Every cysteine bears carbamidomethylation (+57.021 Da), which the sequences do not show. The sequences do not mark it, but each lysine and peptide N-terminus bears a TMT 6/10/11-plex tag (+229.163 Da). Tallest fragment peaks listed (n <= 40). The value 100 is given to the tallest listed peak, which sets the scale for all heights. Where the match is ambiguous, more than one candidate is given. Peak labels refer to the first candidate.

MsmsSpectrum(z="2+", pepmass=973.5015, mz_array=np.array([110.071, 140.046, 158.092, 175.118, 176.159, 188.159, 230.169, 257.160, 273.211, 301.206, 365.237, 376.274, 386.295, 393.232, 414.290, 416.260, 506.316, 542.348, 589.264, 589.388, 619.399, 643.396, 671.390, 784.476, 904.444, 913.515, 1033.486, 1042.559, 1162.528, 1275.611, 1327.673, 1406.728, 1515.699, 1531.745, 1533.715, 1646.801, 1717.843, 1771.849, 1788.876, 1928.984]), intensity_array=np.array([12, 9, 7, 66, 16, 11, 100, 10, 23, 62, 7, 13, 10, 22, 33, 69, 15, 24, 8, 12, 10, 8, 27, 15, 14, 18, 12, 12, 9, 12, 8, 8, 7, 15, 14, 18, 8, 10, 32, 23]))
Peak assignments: y1-NH3+ 158.092; y1+ 175.118; intact tag 230.169; y2-NH3+ 257.160; a1+ 273.211; b1+ 301.206; a2+ 386.295; b2+ 414.290; y4+ 416.260; b3+ 542.348; a4+ 643.396; b4+ 671.390; b5+ 784.476; y9+ 904.444; b6+ 913.515; y10+ 1033.486; b7+ 1042.559; y11+ 1162.528; y12+ 1275.611; y14-NH3+ 1515.699
Call: ALQELEESASQDAAVR
Estimated probability: 99%
Mods: only the fixed ones | Monoisotopic mass: 1944.9955 Da | Mass error: -3.6 ppm | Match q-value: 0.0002

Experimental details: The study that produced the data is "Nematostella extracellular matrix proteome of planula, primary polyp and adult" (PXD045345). Species: Nematostella vectensis. Sample details: material: decellularized mesoglea (extracellular matrix). Digestion was done with trypsin. The instrument used was Q Exactive.